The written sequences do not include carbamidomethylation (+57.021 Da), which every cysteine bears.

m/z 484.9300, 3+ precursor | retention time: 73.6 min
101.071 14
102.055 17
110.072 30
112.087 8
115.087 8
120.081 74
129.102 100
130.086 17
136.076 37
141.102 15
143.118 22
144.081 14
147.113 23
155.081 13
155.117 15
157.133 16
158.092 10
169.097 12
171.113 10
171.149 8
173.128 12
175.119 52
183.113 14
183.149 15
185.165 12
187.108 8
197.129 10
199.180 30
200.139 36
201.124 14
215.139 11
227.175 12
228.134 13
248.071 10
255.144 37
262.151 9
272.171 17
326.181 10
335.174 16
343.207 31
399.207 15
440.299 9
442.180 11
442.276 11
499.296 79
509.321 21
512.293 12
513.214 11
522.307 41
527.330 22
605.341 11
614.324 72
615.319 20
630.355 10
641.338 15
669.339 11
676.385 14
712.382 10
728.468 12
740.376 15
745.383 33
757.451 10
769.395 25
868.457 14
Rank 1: KVFFM[Oxidation]AVDGVAPR
Chance of being right: 0.90
PTMs: oxidation on M5; Molecular formula: C67H105N17O17S; Precursor mass error: +6.0 ppm; Matched intensity: 40%; Bonds covered: 9 of 12; Source protein: 5'-3' exoribonuclease 1 (XRN1, Q8IZH2); Organism: Homo sapiens; Observed mass: 1451.768 Da
Matched peaks: imm(R-NH3) = 112.087 | imm(F) = 120.081 | y_1-NH3 = 158.092 | y_1 = 175.119 | internal GVA = 228.134 | y_2-NH3 = 255.144 | y_2 = 272.171 | y_3-NH3 = 326.181 | b_5²⁺ = 335.174 | y_3 = 343.207 | internal FFM[Oxidation] = 442.180 | y_4 = 442.276 | y_5 = 499.296 | internal FFM[Oxidation]A = 513.214 | b_4 = 522.307 | b_5-CH4SO = 605.341 | y_6 = 614.324 | b_5 = 669.339 | a_6 = 712.382 | b_6 = 740.376

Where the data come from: The biological source of the sample is Homo sapiens. Sample details: material: peripheral blood mononuclear cells; treatment: inflammatory stimulation; extract: nuclear proteins; method: Q Exactive LC-MS/MS. The enzyme used for digestion was trypsin. Method used for fragmentation: HCD.